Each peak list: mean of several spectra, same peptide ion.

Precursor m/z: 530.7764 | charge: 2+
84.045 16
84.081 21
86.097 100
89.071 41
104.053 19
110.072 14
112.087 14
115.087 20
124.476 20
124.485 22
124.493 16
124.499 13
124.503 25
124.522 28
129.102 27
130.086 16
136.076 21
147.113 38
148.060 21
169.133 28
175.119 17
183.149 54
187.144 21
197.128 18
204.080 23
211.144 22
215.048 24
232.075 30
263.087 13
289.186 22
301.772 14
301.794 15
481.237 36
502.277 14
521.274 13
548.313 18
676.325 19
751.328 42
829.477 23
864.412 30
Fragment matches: 147.113 [y1 +K], 289.186 [y3 +AA], 829.477 [y8], 232.075 [b2 +AC(cam)], 129.102 [y1-18], 130.086 [y1-17], 204.080 [a2], 84.045 [Imm-Q-17], 84.081 [Imm-K-17], 86.097 [Imm-L/I]
Best match: AC(cam)AQDLIAAK (prob. 0.90)
Calculated monoisotopic mass: 1059.5383 Da | Matched intensity: 32% | Backbone bonds with an ion: 3 of 9 | Stretches of unproven order: A1-C2, A3-I7

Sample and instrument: Taxonomy: Escherichia coli. MS/MS fragmentation: HCD.